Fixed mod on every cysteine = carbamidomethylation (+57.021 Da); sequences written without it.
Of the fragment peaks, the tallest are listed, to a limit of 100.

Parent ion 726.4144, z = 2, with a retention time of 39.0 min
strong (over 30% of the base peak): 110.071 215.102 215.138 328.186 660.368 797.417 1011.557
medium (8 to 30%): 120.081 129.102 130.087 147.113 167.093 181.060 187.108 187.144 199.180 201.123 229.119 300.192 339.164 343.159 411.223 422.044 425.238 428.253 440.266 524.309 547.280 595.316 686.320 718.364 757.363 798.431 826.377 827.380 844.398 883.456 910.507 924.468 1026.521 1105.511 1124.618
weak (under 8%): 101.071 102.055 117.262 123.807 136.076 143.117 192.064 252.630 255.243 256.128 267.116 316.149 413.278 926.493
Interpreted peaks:
- b3, 328.19
- y8, 1011.56
- y6, 797.42
- b2, 215.10
- internal-IT, 215.14
- immonium H, 110.07
- y5, 660.37
- y1, 147.11
- y7, 910.51
- y1-18, 129.10
- b5-18, 524.31
- internal-DL-28, 201.12
- a2, 187.11
- internal-DL, 229.12
- y1-17, 130.09
- y4, 547.28
- internal-IT-28, 187.14
- a3, 300.19
- immonium E, 102.06
Hits:
#1 VDLITIHLREDK [0.99]
Modified residues: none
Formula: C64H110N18O20
Precursor error: -0.1 ppm
Matched intensity: 60%
Organism: Helicobacter pylori
Observed mass: 1450.814 Da
Order not shown by the fragments: V1-D2, R9-D11

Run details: Recorded for this sample: organism: Helicobacter pylori. Digest: trypsin.